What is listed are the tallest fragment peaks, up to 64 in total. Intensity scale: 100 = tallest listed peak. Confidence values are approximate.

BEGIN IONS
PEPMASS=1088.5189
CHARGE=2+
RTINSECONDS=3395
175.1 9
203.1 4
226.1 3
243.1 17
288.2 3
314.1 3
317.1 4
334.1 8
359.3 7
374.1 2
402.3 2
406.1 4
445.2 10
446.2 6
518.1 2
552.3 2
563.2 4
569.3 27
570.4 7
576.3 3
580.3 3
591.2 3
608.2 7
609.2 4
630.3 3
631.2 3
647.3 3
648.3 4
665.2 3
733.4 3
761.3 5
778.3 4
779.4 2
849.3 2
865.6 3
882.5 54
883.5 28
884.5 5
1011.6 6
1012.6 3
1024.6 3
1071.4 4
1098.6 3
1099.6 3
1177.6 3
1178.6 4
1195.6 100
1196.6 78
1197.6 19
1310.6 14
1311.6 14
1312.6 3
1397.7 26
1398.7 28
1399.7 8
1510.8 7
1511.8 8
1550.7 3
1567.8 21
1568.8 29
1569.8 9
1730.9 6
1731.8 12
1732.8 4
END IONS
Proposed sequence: AMNQYGLSDPSEPSEPIALR picked at isotope +1
Probability: 0.85
Could also be: none found
Elemental formula: C93H147N25O33S | Theoretical neutral mass: 2174.0314 Da | Backbone bonds with an ion: 14 of 19 | Protein match: Myomesin-3 (MYOM3, Q5VTT5) | Protein's organism: Homo sapiens | Observed mass: 2175.023 Da (M+1 peak) | Residues the ladder does not order: A1-M2, P13-E15, P16-I17, L19-R20
Fragment matches: 288.2 -> y2; 359.3 -> y3; 569.3 -> y5; 882.5 -> y8; 1011.6 -> y9; 1098.6 -> y10; 1195.6 -> y11; 1310.6 -> y12; 1397.7 -> y13; 1510.8 -> y14; 1567.8 -> y15; 1730.9 -> y16; 203.1 -> b2; 317.1 -> b3; 445.2 -> b4; 608.2 -> b5; 665.2 -> b6; 778.3 -> b7; 552.3 -> y5-NH3; 1177.6 -> y11-H2O; 1178.6 -> y11-NH3; 1550.7 -> y15-NH3; 591.2 -> b5-NH3; 648.3 -> b6-NH3; 761.3 -> b7-NH3; 580.3 -> a5; 175.1 -> y1 or a2; 570.4 -> y5 M+1; 779.4 -> b7 M+1; 883.5 -> y8 M+1; 1012.6 -> y9 M+1; 1196.6 -> y11 M+1; 1311.6 -> y12 M+1; 1398.7 -> y13 M+1; 1511.8 -> y14 M+1

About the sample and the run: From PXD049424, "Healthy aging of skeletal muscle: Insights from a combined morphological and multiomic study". In terms of species, the sample is from Homo sapiens. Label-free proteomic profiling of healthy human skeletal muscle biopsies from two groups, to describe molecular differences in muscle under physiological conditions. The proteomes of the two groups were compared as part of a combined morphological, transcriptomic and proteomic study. Enzyme used for proteolysis: trypsin. Instrument = Orbitrap Fusion Lumos; fragmentation = HCD. Fragment m/z values are accurate only to about 0.5.